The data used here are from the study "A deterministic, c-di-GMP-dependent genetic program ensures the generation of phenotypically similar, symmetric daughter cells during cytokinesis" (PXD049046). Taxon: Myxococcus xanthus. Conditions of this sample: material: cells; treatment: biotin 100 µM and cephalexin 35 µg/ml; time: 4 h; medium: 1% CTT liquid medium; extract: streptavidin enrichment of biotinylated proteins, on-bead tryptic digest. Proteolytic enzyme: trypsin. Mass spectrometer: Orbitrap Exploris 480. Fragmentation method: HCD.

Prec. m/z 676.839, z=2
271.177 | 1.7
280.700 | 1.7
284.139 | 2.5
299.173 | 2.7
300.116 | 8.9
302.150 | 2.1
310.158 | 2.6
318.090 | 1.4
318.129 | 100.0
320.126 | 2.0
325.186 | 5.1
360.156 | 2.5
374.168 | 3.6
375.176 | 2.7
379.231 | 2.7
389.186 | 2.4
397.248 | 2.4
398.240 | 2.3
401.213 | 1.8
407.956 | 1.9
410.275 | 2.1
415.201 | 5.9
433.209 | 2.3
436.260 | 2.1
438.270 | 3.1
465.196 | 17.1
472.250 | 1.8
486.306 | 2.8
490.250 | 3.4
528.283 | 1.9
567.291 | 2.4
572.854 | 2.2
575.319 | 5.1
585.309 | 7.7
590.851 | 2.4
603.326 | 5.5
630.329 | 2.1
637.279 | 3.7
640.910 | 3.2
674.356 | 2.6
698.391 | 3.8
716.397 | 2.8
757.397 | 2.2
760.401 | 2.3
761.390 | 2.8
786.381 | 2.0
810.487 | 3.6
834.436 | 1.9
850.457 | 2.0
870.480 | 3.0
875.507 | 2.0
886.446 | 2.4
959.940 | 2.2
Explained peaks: y3 +PDS at 318.129 | y4 +F at 465.196 | y6 +AT at 637.279 | b4 at 433.209 | b7 +LGI at 716.397 | y3-H2O at 300.116 | b4-H2O at 415.201 | b5-H2O at 528.283 | b6-H2O at 585.309 | b7-H2O at 698.391 | internal TMS at 320.126 | internal FPD at 360.156 | internal MSLG at 389.186
Peptide: ITMSLGIATFPDS
How sure: strong, 90%
Other candidates: none close
Mods: none; Theoretical neutral mass: 1351.6694 Da; Explained intensity: 61%; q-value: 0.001; Precursor neutral mass: 1351.663 Da; Order not fixed by the main ion series: I1-S4, L5-I7, A8-T9, P11-S13